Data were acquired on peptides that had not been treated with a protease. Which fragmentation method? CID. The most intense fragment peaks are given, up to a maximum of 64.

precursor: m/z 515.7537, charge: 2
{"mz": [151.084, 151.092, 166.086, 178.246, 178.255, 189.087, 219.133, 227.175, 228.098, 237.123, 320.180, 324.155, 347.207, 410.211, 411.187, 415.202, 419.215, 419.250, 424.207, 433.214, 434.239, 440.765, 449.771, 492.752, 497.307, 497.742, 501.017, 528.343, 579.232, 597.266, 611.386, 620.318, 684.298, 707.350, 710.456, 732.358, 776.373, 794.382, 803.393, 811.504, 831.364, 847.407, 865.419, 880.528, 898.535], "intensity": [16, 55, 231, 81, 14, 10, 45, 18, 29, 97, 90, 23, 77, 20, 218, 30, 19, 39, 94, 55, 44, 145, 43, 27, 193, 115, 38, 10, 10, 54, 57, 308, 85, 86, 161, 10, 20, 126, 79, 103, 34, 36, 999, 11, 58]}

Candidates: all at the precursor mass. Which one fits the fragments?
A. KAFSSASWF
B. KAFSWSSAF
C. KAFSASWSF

Choose B, KAFSWSSAF.

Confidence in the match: firm, 99%
Peak annotations: 865.419 = b8; 620.318 = b5; 166.086 = y1; 411.187 = y4; 794.382 = b7; 237.123 = y2; 424.207 = b8-H2O++; 707.350 = b6; 684.298 = y6; 347.207 = b3; 433.214 = b8++; 597.266 = y5; 434.239 = b4; 847.407 = b8-H2O; 831.364 = y7; 324.155 = y3; 776.373 = b7-H2O